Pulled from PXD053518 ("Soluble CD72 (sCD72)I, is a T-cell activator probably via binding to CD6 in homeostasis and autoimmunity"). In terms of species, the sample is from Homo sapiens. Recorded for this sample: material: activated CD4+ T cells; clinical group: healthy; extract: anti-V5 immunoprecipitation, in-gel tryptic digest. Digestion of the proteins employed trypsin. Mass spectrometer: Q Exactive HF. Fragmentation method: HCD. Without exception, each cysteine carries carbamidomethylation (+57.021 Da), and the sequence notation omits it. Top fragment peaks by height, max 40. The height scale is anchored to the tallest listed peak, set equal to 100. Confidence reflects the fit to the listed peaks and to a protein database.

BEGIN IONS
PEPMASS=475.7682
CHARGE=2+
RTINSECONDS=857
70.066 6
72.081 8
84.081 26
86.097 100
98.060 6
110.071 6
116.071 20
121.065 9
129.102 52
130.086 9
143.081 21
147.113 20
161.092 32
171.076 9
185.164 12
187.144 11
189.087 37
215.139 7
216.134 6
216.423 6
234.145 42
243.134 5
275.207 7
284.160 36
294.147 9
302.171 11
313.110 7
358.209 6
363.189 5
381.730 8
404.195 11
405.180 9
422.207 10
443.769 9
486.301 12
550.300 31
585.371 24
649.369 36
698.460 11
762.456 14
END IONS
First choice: STIVKQM(ox)K
Est. probability: 0.99
Chemical formula: C40H75N11O13S; Intensity explained: 78%; Backbone bonds with an ion: 6 of 7; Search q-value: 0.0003; Observed mass: 949.522 Da
Matched peaks: 72.08 (imm V), 84.08 (imm K-NH3), 86.10 (imm L/I), 129.10 (y1-H2O), 130.09 (y1-NH3), 147.11 (y1), 161.09 (a2), 171.08 (b2-H2O), 187.14 (int(TI-CO)), 189.09 (b2), 215.14 (int(TI)), 284.16 (b3-H2O), 294.15 (y2), 302.17 (b3), 358.21 (y3-CH4SO), 381.73 (y6^2), 404.20 (y3-H2O), 405.18 (y3-NH3), 422.21 (y3), 443.77 (parent-CH4SO^2), 486.30 (y4-CH4SO), 550.30 (y4), 585.37 (y5-CH4SO), 649.37 (y5), 698.46 (y6-CH4SO), 762.46 (y6)